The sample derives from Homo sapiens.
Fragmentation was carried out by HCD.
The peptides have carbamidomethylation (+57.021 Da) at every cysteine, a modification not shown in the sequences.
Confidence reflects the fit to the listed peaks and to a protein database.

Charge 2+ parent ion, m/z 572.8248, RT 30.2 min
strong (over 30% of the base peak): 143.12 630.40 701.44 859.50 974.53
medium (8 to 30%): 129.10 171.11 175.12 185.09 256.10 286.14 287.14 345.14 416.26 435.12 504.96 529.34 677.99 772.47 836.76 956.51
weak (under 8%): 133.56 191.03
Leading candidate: AVDSAATIIQR
Probability correct: 99%
Formula: C48H85N15O17
Intensity explained: 83%
Bond coverage: 8 of 10
From protein: Probable oxidoreductase PXDNL (PXDNL, A1KZ92)
Location: 1134-1144
Organism: Homo sapiens
Precursor neutral mass: 1143.635 Da
Residues whose order the peaks leave open: A1-V2, I9-Q10
Peaks accounted for: {"a2": 143.12, "b2": 171.11, "y1": 175.12, "b3": 286.14, "internal-DSAA": 345.14, "y3": 416.26, "y4": 529.34, "y5": 630.40, "y6": 701.44, "y7": 772.47, "y8": 859.50, "y9-H2O": 956.51, "y9": 974.53}